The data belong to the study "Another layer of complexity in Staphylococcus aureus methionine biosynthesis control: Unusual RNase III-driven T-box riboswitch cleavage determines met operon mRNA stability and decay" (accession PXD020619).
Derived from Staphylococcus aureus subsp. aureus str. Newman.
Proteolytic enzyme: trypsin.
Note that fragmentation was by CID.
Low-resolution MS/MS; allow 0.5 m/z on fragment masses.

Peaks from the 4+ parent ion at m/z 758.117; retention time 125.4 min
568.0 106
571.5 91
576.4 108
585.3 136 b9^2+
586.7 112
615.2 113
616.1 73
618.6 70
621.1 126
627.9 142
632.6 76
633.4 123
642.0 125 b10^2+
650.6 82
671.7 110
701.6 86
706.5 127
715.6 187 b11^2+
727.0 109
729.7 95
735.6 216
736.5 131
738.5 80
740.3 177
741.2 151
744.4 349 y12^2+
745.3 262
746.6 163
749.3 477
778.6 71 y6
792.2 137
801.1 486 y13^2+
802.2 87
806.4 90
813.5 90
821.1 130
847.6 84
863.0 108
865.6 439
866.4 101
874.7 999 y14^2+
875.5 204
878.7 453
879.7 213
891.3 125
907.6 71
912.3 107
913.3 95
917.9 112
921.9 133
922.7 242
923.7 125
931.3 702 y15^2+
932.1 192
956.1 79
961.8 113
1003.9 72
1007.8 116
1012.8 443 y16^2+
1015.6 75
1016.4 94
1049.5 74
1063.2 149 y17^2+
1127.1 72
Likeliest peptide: FNKEEQETYLFLQQHNSDWANIFK
P(correct): 99%
PTMs: none; Theoretical neutral mass: 3028.4355 Da; Explained intensity: 33%; Source protein: Aerobactin biosynthesis IucA/IucC family protein (NWMN_2082, A0A0H3K9S8); Position in protein: 14-37; Precursor neutral mass: 3028.439 Da; Residues whose order the peaks leave open: F1-E7, Q13-D18, W19-K24